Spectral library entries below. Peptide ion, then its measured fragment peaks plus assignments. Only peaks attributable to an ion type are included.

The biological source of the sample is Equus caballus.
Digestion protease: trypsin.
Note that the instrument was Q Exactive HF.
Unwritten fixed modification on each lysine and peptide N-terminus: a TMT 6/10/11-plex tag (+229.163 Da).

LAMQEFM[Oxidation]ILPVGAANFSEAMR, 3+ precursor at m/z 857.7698
#1 120.08 | 100% <immonium F>
#2 169.13 | 31% <PV-28 internal>
#3 175.12 | 15% <y1>
#4 183.15 | 4% <LP-28 internal>
#5 197.13 | 10% <PV internal>
#6 211.14 | 5% <LP internal>
#7 230.17 | 39% <intact tag>
#8 254.15 | 11% <PVG internal>
#9 258.11 | 5% <QE internal>
#10 315.26 | 5% <a1>
#11 325.19 | 7% <PVGA internal>
#12 343.25 | 12% <b1>
#13 377.20 | 4% <y3>
#14 414.29 | 13% <b2>
#15 545.33 | 17% <b3>
#16 673.39 | 17% <b4>
#17 774.44 | 5% <a5>
#18 802.43 | 70% <b5>
#19 854.38 | 4% <y7>
#20 921.51 | 7% <a6>
#21 925.42 | 4% <y8>
#22 949.50 | 54% <b6>
#23 1005.47 | 15% <y18-17^2>
#24 1032.54 | 9% <b7-64>
#25 1053.48 | 15% <y10>
#26 1096.54 | 19% <b7>
#27 1152.55 | 4% <y11>
#28 1209.62 | 5% <b8>
#29 1249.60 | 50% <y12>
Probability: 99%

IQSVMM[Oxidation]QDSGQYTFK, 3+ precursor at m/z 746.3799
#1 120.08 | 14% <immonium F>
#2 136.08 | 16% <immonium Y>
#3 230.17 | 100% <intact tag>
#4 315.26 | 10% <a1>
#5 343.25 | 20% <b1>
#6 376.28 | 60% <y1>
#7 471.31 | 9% <b2>
#8 523.34 | 23% <y2>
#9 558.34 | 12% <b3>
#10 624.39 | 23% <y3>
#11 629.42 | 6% <a4>
#12 657.41 | 26% <b4>
#13 787.45 | 17% <y4>
#14 788.45 | 31% <b5>
#15 935.49 | 5% <b6>
#16 1059.57 | 4% <y7>
Probability: 98%

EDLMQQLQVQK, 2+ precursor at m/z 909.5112
#1 230.17 | 100% <intact tag>
#2 242.15 | 4% <QL internal>
#3 331.22 | 7% <a1>
#4 359.21 | 14% <b1>
#5 376.28 | 33% <y1>
#6 474.24 | 50% <b2>
#7 504.33 | 28% <y2>
#8 587.32 | 26% <b3>
#9 603.40 | 16% <y3>
#10 690.37 | 4% <a4>
#11 718.36 | 19% <b4>
#12 731.46 | 13% <y4>
#13 818.43 | 4% <a5>
#14 844.54 | 11% <y5>
#15 846.42 | 18% <b5>
#16 900.51 | 7% <p-18^2>
#17 901.01 | 11% <p-17^2>
#18 946.49 | 4% <a6>
#19 972.60 | 8% <y6>
#20 974.48 | 21% <b6>
#21 1083.64 | 4% <y7-17>
#22 1087.57 | 13% <b7>
#23 1100.66 | 8% <y7>
#24 1187.63 | 5% <a8>
#25 1215.62 | 18% <b8>
#26 1231.71 | 6% <y8>
#27 1314.70 | 6% <b9>
#28 1344.79 | 5% <y9>
#29 1442.75 | 4% <b10>
Probability: 99%